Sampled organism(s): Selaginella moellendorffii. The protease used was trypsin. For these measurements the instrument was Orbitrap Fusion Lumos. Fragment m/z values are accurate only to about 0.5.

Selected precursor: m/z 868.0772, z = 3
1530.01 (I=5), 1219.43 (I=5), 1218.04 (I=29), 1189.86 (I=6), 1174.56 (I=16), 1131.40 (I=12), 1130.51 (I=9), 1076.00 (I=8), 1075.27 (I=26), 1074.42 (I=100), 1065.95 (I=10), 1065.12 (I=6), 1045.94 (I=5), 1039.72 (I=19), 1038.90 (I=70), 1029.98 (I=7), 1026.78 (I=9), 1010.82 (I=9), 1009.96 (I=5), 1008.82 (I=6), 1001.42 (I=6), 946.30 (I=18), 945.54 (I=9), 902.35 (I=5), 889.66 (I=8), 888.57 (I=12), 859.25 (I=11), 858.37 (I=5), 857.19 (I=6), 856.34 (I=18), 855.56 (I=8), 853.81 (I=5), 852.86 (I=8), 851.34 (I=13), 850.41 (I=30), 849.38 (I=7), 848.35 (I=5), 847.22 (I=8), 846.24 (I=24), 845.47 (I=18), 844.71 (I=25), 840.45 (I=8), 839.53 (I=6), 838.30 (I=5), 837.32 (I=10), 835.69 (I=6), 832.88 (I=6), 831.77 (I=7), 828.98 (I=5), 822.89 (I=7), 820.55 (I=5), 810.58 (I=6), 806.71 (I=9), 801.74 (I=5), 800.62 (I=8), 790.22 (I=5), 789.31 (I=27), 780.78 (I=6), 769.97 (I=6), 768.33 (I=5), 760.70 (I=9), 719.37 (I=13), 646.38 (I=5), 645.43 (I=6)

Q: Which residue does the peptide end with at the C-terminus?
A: Arginine [R].

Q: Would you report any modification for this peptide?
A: No, none to report.

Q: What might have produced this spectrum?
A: APSSIAGESLIGNSEDWGSVFDAHR
Estimated confidence: 99%

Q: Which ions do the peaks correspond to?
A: 645.43 = y5, 888.57 = y8, 760.70 = y13++, 789.31 = y14++, 945.54 = y17++, 1038.90 = y19++, 1130.51 = y21++, 1218.04 = y23++, 844.71 = y24+++, 800.62 = b9, 1026.78 = b11, 1074.42 = y9 or y20++, 801.74 = b9 M+1, 889.66 = y8 M+1

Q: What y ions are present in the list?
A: y5, y8, y13, y14, y17, y19, y21, y23 and y24.

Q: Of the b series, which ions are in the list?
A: b9 and b11.

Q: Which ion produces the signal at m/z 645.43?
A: Ion: y5. m/z: 645.43. Corresponds to the last 5 residues (FDAHR), charge 1+.

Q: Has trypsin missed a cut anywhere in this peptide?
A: Missed sites: 0.